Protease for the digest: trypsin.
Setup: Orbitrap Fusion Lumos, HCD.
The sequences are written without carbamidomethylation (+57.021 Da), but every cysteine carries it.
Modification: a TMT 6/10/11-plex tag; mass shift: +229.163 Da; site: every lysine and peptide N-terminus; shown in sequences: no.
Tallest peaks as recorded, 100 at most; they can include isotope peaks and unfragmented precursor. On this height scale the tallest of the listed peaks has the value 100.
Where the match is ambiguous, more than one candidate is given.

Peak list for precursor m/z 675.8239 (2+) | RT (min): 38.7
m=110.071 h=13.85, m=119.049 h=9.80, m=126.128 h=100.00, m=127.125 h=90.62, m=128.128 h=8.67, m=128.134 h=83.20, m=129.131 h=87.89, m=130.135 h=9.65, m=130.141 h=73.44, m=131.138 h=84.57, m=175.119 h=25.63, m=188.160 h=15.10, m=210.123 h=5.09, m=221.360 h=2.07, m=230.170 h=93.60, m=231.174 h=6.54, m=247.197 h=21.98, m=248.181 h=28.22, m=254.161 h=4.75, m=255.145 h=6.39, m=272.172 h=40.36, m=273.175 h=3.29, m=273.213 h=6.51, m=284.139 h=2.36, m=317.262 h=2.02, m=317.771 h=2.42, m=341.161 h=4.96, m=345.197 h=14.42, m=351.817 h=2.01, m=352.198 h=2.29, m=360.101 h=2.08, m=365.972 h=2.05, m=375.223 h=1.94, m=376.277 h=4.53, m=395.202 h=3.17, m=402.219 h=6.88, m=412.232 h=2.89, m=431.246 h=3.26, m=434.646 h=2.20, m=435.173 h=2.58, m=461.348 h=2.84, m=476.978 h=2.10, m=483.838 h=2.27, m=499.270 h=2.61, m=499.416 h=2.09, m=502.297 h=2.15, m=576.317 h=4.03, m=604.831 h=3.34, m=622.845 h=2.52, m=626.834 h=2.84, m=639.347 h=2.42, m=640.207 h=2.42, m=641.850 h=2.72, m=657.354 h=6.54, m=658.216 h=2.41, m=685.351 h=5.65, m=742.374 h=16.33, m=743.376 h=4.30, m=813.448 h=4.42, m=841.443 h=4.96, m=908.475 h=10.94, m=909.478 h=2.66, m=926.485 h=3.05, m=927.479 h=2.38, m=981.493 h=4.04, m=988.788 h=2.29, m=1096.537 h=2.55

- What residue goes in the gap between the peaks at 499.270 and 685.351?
  Delta = 186.081; match: tryptophan (W) (residue mass 186.079).

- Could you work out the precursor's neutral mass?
  1349.633 Da, calculated as (m/z − 1.00728) × 2.

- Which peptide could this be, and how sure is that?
  #1 DGPWGVGT[Phospho]PR [very high]

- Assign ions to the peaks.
  * 126.13 = tag reporter
* 127.13 = tag reporter
* 128.13 = tag reporter
* 128.13 = tag reporter
* 129.13 = tag reporter
* 130.14 = tag reporter
* 130.14 = tag reporter
* 131.14 = tag reporter
* 175.12 = y1
* 230.17 = intact tag
* 231.17 = intact tag 13C
* 254.16 = y2-H2O
* 255.15 = y2-NH3
* 272.17 = y2
* 273.18 = y2 13C
* 341.16 = internal GPW
* 345.20 = b1
* 402.22 = b2
* 412.23 = y4-H3PO4
* 435.17 = y3-H2O
* 499.27 = b3
* 626.83 = p-H3PO4++
* 657.35 = a4
* 685.35 = b4
* 742.37 = b5
* 743.38 = b5 13C
* 813.45 = a6
* 841.44 = b6
* 908.48 = y9-H3PO4
* 909.48 = y9-H3PO4 13C
* 981.49 = b8-H3PO4

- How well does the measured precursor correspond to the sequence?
  m/z calculated: 675.8239. Resulting error: 0.0 ppm.